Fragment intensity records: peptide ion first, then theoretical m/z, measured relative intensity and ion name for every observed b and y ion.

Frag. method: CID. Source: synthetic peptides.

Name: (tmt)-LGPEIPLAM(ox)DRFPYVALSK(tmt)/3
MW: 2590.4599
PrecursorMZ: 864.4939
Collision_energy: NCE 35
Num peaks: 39
343.254 200 b1
376.276 100 y1
400.276 110 b2
463.308 140 y2
497.328 20 b3
503.810 20 y7^2
576.392 100 y3
577.345 40 y8^2
626.371 350 b4
647.429 190 y4
655.395 999 y9^2
712.909 120 y10^2
719.900 100 b11^2
739.455 290 b5
746.497 100 y5
786.426 20 y11^2
793.434 60 b12^2
821.945 50 y12^2
841.961 10 b13^2
878.487 20 y13^2
909.561 20 y6
923.492 60 b14^2
927.013 350 y14^2
949.592 60 b7
973.026 70 b15^2
983.555 270 y15^2
1006.613 250 y7
1008.545 100 b16^2
1020.629 30 b8
1048.077 40 y16^2
1065.087 120 b17^2
1096.603 200 y17^2
1108.603 50 b18^2
1125.114 599 y18^2
1153.682 80 y8
1167.665 30 b9
1282.691 130 b10
1309.783 30 y9
1571.845 20 y11

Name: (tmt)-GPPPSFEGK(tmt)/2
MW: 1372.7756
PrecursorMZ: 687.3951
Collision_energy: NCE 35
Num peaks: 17
287.192 350 b1
376.276 60 y1
384.244 120 b2
433.297 579 y2
447.250 150 y6^2
495.777 729 y7^2
544.303 999 y8^2
562.340 200 y3
665.382 90 b5
709.408 150 y4
796.440 100 y5
812.450 90 b6
893.493 460 y6
941.493 430 b7
990.546 380 y7
998.514 60 b8
1087.599 539 y8

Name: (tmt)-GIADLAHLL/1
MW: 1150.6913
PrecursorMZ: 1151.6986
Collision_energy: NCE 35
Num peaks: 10
400.276 20 b2
471.313 30 b3
586.340 490 b4
681.393 10 y6
699.424 270 b5
752.430 30 y7
770.461 589 b6
865.514 20 y8
907.520 879 b7
1020.604 999 b8

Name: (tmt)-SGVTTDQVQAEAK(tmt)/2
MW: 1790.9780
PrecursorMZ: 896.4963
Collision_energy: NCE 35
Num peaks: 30
317.202 90 b1
374.224 100 b2
376.276 160 y1
437.763 10 y6^2
447.313 270 y2
473.292 839 b3
501.793 20 y7^2
559.306 40 y8^2
574.340 160 b4
576.355 120 y3
609.830 50 y9^2
647.393 290 y4
660.354 30 y10^2
675.387 120 b5
738.399 20 y12^2
775.451 280 y5
790.414 999 b6
874.520 390 y6
918.473 200 b7
1002.578 639 y7
1017.541 260 b8
1117.605 200 y8
1145.600 190 b9
1216.637 140 b10
1218.653 230 y9
1319.700 320 y10
1345.680 300 b11
1416.717 100 b12
1418.769 40 y11
1475.790 60 y12